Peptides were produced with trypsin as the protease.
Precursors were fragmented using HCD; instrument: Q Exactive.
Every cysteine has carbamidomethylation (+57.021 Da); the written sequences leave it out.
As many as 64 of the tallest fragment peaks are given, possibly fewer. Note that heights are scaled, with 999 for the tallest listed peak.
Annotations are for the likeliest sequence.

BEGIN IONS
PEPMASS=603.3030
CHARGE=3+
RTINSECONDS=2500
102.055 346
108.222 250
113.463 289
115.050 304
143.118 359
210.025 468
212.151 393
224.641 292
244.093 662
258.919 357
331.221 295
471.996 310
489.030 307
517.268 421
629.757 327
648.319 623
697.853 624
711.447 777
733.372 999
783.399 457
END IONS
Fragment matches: immonium E = 102.06, b2 = 115.05, b3 = 244.09, y2 = 331.22, y9++ = 517.27, y11++ = 648.32, y12++ = 697.85, y13++ = 733.37
Proposed peptide: GGEVAVFDATNSTLDRR
Confidence: 90%
Formula: C75H122N24O28
Error: +0.6 ppm
Share of listed intensity explained: 48%
Bonds covered: 7 of 16
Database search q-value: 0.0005
Neutral mass: 1806.887 Da
Order not fixed by the main ion series: F7-D8, A9-D15